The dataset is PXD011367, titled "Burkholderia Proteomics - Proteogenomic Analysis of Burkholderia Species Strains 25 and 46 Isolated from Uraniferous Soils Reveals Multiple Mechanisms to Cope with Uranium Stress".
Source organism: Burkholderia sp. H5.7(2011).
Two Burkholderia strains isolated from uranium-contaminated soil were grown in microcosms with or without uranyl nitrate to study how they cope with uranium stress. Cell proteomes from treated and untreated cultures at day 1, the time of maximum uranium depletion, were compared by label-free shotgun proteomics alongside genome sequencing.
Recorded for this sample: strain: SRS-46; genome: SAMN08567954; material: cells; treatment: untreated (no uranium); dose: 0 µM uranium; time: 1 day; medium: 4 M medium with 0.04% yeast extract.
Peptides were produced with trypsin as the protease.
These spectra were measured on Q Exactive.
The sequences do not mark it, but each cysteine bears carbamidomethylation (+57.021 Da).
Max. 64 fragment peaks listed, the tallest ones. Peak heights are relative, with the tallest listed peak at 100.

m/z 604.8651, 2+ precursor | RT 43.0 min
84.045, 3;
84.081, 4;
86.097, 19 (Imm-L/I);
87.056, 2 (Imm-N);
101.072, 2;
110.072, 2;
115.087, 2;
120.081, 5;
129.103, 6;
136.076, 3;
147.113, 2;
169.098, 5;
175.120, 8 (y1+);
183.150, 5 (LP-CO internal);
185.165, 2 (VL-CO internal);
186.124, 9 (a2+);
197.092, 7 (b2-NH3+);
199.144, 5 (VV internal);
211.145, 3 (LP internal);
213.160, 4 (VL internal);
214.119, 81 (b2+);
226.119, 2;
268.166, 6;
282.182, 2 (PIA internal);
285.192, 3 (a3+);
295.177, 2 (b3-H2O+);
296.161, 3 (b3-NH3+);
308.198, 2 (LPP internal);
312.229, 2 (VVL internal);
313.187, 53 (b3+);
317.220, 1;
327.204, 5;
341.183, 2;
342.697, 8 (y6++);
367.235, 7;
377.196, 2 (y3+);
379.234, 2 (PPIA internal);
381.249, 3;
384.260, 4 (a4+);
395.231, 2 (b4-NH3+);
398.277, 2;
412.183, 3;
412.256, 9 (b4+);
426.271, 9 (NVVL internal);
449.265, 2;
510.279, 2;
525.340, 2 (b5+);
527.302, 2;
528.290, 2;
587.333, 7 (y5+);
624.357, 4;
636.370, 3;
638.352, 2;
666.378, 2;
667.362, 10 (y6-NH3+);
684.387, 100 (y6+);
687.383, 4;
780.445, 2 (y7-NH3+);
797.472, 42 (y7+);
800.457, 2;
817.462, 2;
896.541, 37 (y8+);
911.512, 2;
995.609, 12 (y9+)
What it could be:
1) VNVVLPPIAMR, probability 99%
PTMs: none
Formula: C55H97N15O13S
Precursor error: +3.8 ppm
Observed mass: 1207.716 Da